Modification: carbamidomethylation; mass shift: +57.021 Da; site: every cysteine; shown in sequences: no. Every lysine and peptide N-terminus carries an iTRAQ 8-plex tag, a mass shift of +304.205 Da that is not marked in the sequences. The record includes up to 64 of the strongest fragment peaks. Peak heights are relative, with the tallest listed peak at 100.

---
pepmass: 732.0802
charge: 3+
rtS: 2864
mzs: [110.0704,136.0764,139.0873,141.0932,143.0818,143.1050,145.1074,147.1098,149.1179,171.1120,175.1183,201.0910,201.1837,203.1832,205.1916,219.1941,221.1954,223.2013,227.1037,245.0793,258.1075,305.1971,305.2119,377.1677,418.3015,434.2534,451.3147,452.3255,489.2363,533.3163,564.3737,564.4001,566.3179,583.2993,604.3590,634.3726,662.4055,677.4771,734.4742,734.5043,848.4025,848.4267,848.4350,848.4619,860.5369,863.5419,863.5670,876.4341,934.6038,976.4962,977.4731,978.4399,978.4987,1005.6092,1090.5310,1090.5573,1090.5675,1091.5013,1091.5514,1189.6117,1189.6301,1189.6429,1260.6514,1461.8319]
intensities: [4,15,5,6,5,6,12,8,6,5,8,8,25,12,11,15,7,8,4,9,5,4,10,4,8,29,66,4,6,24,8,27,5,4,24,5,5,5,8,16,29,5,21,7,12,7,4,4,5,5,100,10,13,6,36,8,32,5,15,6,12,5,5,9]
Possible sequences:
1. EVAEDELVAAEGLLK	0.99
Mods: only the fixed ones; Calculated monoisotopic mass: 2193.2354 Da; Precursor mass error: -7.6 ppm; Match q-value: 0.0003; From protein: Laminin subunit alpha 2 (LAMA2, A0ABI7XR20); Position in protein: 1801-1815; Species: Felis catus; Precursor neutral mass: 2193.219 Da; Order not shown by the fragments: none
Marked peaks:
- 451.3147: y(1)
- 564.4001: y(2)
- 677.4771: y(3)
- 734.5043: y(4)
- 863.5419: y(5)
- 934.6038: y(6)
- 1005.6092: y(7)
- 1461.8319: y(11)
- 434.2534: b(1)
- 533.3163: b(2)
- 604.3590: b(3)
- 848.4267: b(5)
- 977.4731: b(6)
- 1090.5573: b(7)
- 1189.6301: b(8)
- 1260.6514: b(9)
- 143.0818: AA internal
- 171.1120: VA internal
- 258.1075: AEG internal
- 305.2119: whole tag

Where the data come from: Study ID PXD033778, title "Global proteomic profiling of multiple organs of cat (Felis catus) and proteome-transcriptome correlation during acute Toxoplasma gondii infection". The sample was prepared from Felis catus. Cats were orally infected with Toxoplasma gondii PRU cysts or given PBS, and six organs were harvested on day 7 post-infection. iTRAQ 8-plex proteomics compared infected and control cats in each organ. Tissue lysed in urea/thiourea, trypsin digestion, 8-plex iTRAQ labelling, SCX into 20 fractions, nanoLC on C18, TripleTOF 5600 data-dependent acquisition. Conditions of this sample: time: 7 days post-infection. The digesting enzyme was trypsin. The spectra were recorded on TripleTOF 5600.